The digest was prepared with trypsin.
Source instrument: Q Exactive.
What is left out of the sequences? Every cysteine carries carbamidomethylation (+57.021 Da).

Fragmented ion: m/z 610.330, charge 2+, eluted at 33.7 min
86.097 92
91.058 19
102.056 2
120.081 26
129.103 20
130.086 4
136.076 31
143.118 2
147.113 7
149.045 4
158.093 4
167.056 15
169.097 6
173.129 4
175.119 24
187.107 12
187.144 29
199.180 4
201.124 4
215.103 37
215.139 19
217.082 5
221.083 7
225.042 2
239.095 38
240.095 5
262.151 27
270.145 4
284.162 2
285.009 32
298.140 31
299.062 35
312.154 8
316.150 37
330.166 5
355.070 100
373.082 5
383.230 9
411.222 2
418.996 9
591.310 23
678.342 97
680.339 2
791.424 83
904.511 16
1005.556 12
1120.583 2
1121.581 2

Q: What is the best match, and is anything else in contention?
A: VDTLLSSIESR (99%)

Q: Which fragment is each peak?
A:
- immonium L/I, 86.097
- immonium E, 102.056
- y1-17, 158.093
- int LS-28, 173.129
- y1, 175.119
- a2, 187.107
- int TL-28, 187.144
- int LS, 201.124
- b2, 215.103
- int TL, 215.139
- int DT, 217.082
- y2, 262.151
- b3-18, 298.140
- int DTL-18, 312.154
- b3, 316.150
- int DTL, 330.166
- b4-18, 411.222
- y5, 591.310
- y6, 678.342
- y7, 791.424
- y8, 904.511
- y9, 1005.556
- y10, 1120.583
- y10 isotope, 1121.581

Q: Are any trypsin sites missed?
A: No site was missed.

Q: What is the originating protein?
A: Kinetoplast polyadenylation/uridylation factor 1 (LMXM_18_0010, E9ARD8), residues 333 to 343.